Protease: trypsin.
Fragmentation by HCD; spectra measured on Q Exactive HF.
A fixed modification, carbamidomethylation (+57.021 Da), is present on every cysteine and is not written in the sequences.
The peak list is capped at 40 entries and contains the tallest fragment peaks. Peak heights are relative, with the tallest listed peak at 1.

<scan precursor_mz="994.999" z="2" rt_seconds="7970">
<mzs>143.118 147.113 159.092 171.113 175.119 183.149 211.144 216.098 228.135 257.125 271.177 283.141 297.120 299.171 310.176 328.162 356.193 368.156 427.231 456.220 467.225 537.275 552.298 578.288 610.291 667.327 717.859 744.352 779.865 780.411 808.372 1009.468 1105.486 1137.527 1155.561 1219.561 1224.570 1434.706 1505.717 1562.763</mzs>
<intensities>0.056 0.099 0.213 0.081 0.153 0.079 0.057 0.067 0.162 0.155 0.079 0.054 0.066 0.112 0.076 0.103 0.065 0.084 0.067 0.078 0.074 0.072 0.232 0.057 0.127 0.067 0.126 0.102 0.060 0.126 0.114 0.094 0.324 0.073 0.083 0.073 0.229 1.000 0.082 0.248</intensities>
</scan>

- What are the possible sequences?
  AVGAQGAPLSQNDIDFVMR, probability 99%

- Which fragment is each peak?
  - 143.118: a2
- 171.113: b2
- 175.119: y1
- 183.149: int PL-CO
- 211.144: int PL
- 216.098: int SQ
- 228.135: b3
- 257.125: int GAQ
- 271.177: a4
- 299.171: b4
- 328.162: int AQGA
- 356.193: int VGAQ
- 427.231: b5
- 467.225: b6-NH3
- 537.275: b7-H2O
- 552.298: y4
- 667.327: y5
- 717.859: y12^2
- 780.411: y6
- 1009.468: y8
- 1137.527: y9
- 1224.570: y10
- 1434.706: y12
- 1562.763: y14

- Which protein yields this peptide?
  ShKT domain-containing protein (tyr-4, O01497, Caenorhabditis elegans), residues 234 to 252.

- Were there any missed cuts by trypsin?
  It has none.

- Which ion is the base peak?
  m/z 1434.706 is assigned as y12, that is, the last 12 residues (PLSQNDIDFVMR), charge 1+.